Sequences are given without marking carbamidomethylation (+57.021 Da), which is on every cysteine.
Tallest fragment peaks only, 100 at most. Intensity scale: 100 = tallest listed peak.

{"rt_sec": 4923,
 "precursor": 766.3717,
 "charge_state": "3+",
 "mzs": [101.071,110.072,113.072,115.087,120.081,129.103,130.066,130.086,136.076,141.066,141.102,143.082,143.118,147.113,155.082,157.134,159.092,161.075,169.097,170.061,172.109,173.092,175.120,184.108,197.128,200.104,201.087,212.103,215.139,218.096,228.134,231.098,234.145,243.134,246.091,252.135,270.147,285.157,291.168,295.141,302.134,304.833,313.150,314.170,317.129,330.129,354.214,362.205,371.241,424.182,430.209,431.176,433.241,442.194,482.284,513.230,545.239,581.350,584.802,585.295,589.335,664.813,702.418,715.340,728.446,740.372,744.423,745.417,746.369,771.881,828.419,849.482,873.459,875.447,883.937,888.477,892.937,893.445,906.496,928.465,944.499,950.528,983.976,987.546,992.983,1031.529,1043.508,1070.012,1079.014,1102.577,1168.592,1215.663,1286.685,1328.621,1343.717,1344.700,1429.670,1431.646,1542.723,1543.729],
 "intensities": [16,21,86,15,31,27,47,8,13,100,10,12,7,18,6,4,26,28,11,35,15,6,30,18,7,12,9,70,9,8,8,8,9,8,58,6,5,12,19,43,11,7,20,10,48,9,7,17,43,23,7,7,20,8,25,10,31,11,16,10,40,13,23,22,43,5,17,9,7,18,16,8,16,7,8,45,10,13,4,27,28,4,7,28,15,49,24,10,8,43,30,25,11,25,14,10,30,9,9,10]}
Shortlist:
* [Carbamyl]-PATEAELLTCHSAEYVGHLR [firm]
Chemical formula: C98H153N29O33S; Theoretical neutral mass: 2296.0906 Da; Error: +1.1 ppm; Protein match: Protein deacetylase HDAC6 (HDAC6, Q9UBN7); Protein positions: 530-549; Neutral mass: 2296.093 Da
Ion assignments:
141.066 b1
113.072 a1
212.103 b2
1031.529 y9
295.141 b3-H2O
175.120 y1
1429.670 y12
1168.592 y10
944.499 y8
928.465 y16^2+
482.284 y4
1328.621 y11
1043.508 y18^2+
424.182 b4-H2O
715.340 y12^2+
110.072 imm H
313.150 b3
184.108 a2
771.881 y13^2+
744.423 y6
873.459 y7
584.802 y10^2+
828.419 y14^2+
992.983 y17^2+
664.813 y11^2+
893.445 y15^2+ iso1
136.076 imm Y
285.157 a3
581.350 y5
302.134 int ATE
314.170 int AEL
1070.012 y19-H2O^2+
892.937 y15^2+
513.230 b5
215.139 int LT
201.087 int EA
330.129 int EAE
883.937 y15-H2O^2+
243.134 int EL
231.098 int TE
442.194 b4
1079.014 y19^2+
431.176 int TEAE
197.128 int LT-H2O
983.976 y17-H2O^2+
155.082 int AT-H2O
173.092 int AT

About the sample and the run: organism=Homo sapiens. Sample details: material: liver tissue; method: LC-MS/MS, Q Exactive HF. The digestion used trypsin. Method used for fragmentation: HCD.